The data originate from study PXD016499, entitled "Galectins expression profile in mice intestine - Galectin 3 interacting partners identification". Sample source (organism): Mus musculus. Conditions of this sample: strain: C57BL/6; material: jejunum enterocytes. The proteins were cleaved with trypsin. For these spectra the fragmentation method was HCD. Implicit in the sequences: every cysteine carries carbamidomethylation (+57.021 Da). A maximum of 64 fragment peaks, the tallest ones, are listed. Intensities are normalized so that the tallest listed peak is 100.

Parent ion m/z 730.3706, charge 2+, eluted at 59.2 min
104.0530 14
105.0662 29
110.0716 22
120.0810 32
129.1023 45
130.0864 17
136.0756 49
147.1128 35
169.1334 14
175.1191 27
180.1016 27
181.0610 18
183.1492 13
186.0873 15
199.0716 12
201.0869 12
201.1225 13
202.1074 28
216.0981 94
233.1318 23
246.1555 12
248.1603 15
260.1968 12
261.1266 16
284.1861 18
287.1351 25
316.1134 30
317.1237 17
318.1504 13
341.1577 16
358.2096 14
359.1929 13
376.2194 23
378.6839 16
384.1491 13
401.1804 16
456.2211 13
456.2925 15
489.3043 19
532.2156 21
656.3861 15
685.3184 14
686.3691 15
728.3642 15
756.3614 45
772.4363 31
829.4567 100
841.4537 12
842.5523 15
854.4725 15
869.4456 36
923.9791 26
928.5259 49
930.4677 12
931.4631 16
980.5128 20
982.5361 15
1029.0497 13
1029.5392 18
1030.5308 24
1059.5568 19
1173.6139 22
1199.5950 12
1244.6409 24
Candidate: SQANMVGPWIQTK (99%)
Chemical formula: C64H102N18O19S | Monoisotopic mass: 1458.7289 Da | Error: -1.6 ppm | Backbone bonds with an ion: 10 of 12 | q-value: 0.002 | From protein: Alpha-actinin-4 (Actn4, P57780) | Residues: 657-669 | Organism: Mus musculus | Neutral mass: 1458.727 Da | Cleavage: one end was not made by the enzyme
Assignments:
- 829.46: y7
- 216.10: b2
- 928.53: y8
- 129.10: y1-H2O
- 147.11: y1
- 772.44: y6
- 287.14: b3
- 1244.64: y11
- 376.22: y3
- 1173.61: y10
- 532.22: b5
- 489.30: y4
- 1059.56: y9
- 130.09: y1-NH3
- 401.18: b4
- 248.16: y2
- 104.05: M immonium
- 358.21: y3-H2O
- 384.15: b4-NH3
- 359.19: y3-NH3
- 199.07: b2-NH3